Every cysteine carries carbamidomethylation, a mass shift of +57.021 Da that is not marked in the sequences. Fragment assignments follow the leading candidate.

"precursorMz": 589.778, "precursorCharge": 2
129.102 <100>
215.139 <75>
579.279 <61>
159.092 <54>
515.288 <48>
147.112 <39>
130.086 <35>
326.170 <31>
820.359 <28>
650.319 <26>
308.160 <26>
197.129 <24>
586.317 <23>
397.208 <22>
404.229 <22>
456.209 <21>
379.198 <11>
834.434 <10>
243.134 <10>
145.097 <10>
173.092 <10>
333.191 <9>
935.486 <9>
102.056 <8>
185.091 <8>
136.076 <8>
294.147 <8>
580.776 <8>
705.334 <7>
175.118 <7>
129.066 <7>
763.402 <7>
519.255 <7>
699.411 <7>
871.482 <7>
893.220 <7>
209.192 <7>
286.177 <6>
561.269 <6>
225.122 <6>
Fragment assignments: {"a1": 102.056, "y1-H2O": 129.102, "y1-NH3": 130.086, "y1": 147.112, "immonium W": 159.092, "y2": 333.191, "y3": 404.229, "b4-H2O": 456.209, "y4": 519.255, "precursor-H2O^2": 580.776, "y5": 705.334, "y6": 820.359}
Proposed sequence: ETKDWDAWK - firm
Calculated monoisotopic mass: 1177.5404 Da | Protein: Ornithine aminotransferase, mitochondrial (OAT, P04181) | Residues: 384-392 | Protein's organism: Homo sapiens
Probable second peptide in the scan: EITALAPSTM[+15.9949]K (2+, m/z 589.31): b2 243.134, y2 294.147, y5 579.279, y6 650.319, y7 763.402, y8 834.434, y9 935.486

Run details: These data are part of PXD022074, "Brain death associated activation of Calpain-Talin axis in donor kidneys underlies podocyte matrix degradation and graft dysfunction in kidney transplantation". Taxon: Homo sapiens. Recorded for this sample: run type: fraction series; material: kidney cortex biopsy, pooled; fraction: gel slice 15. enzyme=trypsin. Which instrument? Q Exactive HF.